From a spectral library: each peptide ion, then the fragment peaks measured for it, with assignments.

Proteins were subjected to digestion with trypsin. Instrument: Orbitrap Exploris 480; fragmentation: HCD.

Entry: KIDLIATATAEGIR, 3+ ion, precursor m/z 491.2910
m/z 120.082 height 101
m/z 127.088 height 62
m/z 129.103 height 326
m/z 136.077 height 92
m/z 145.098 height 234 assignment int. AT-CO
m/z 155.083 height 181 assignment int. AT-H2O
m/z 173.093 height 278 assignment int. AT
m/z 175.120 height 255 assignment y1
m/z 197.166 height 76
m/z 229.120 height 75 assignment int. ID
m/z 256.132 height 74
m/z 342.205 height 136 assignment int. IDL
m/z 345.227 height 511 assignment y3
m/z 350.196 height 86 assignment y7-H2O^2+
m/z 369.235 height 118 assignment b7-H2O^2+
m/z 390.755 height 176
m/z 400.720 height 82 assignment y8-H2O^2+
m/z 404.752 height 68 assignment b8-H2O^2+
m/z 413.241 height 79 assignment int. DLIA
m/z 442.305 height 87 assignment a4
m/z 456.261 height 68 assignment y4-H2O
m/z 470.300 height 309 assignment b4
m/z 474.271 height 860 assignment y4
m/z 479.617 height 82
m/z 541.337 height 75
m/z 545.308 height 859 assignment y5
m/z 555.389 height 130 assignment a5
m/z 583.386 height 432 assignment b5
m/z 590.247 height 71
m/z 646.355 height 999 assignment y6
m/z 654.422 height 362 assignment b6
m/z 699.380 height 176 assignment y7-H2O
m/z 717.393 height 412 assignment y7
m/z 737.457 height 245 assignment b7-H2O
m/z 755.465 height 169 assignment b7
m/z 800.429 height 246 assignment y8-H2O
m/z 818.442 height 161 assignment y8
m/z 826.506 height 119 assignment b8
m/z 871.472 height 173 assignment y9-H2O
m/z 909.549 height 90 assignment b9-H2O
Confidence: 99%

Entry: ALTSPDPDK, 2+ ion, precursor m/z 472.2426
m/z 110.072 height 127
m/z 120.081 height 193
m/z 129.103 height 603 assignment y1-H2O
m/z 130.087 height 113 assignment y1-NH3
m/z 143.119 height 61
m/z 147.114 height 135 assignment y1
m/z 157.134 height 999 assignment a2
m/z 161.094 height 56 assignment int. TS-CO
m/z 171.078 height 87 assignment int. TS-H2O
m/z 171.150 height 60
m/z 175.120 height 225
m/z 185.129 height 413 assignment b2
m/z 189.088 height 96 assignment int. TS
m/z 213.089 height 93 assignment int. PD
m/z 240.136 height 75
m/z 244.167 height 60
m/z 286.142 height 72 assignment y5^2+
m/z 288.206 height 143
m/z 295.161 height 147
m/z 355.200 height 72 assignment b4-H2O
m/z 359.194 height 798 assignment y3
m/z 397.157 height 56
m/z 422.230 height 144
m/z 425.167 height 69 assignment int. PDPD
m/z 463.241 height 97 assignment parent-H2O^2+
m/z 463.761 height 208
m/z 474.225 height 63 assignment y4
m/z 492.263 height 139
m/z 541.304 height 89
m/z 553.266 height 62 assignment y5-H2O
m/z 571.276 height 541 assignment y5
m/z 589.318 height 507
m/z 656.338 height 126
m/z 658.309 height 390 assignment y6
m/z 670.351 height 57
m/z 698.340 height 228
m/z 715.363 height 62
m/z 717.418 height 72
m/z 759.354 height 914 assignment y7
m/z 826.437 height 80
Confidence: 99%

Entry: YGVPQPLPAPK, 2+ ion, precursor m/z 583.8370
m/z 110.072 height 66
m/z 115.087 height 89
m/z 120.082 height 75
m/z 127.088 height 68
m/z 129.103 height 145 assignment y1-H2O
m/z 136.076 height 135 assignment immonium Y
m/z 143.119 height 145
m/z 147.114 height 53 assignment y1
m/z 175.091 height 65
m/z 175.120 height 127
m/z 185.130 height 52
m/z 198.125 height 94 assignment int. PQ-CO
m/z 203.086 height 53
m/z 212.105 height 60
m/z 217.139 height 49
m/z 221.093 height 424 assignment b2
m/z 226.120 height 536 assignment int. PQ
m/z 244.166 height 155 assignment y2
m/z 260.142 height 55
m/z 320.162 height 72 assignment b3
m/z 379.237 height 79 assignment int. PLPA
m/z 412.258 height 292 assignment y4
m/z 415.746 height 94 assignment y8-NH3^2+
m/z 424.258 height 549 assignment y8^2+
m/z 436.258 height 66 assignment int. PQPL
m/z 464.249 height 73
m/z 604.354 height 72
m/z 622.396 height 999 assignment y6
m/z 679.307 height 221
m/z 680.310 height 285
m/z 700.365 height 102
m/z 730.375 height 91
m/z 730.874 height 240
m/z 733.428 height 62 assignment y7-NH3
m/z 830.442 height 51
m/z 847.508 height 739 assignment y8
m/z 850.427 height 73
m/z 923.473 height 48
m/z 963.507 height 90
m/z 984.513 height 64
Confidence: 99%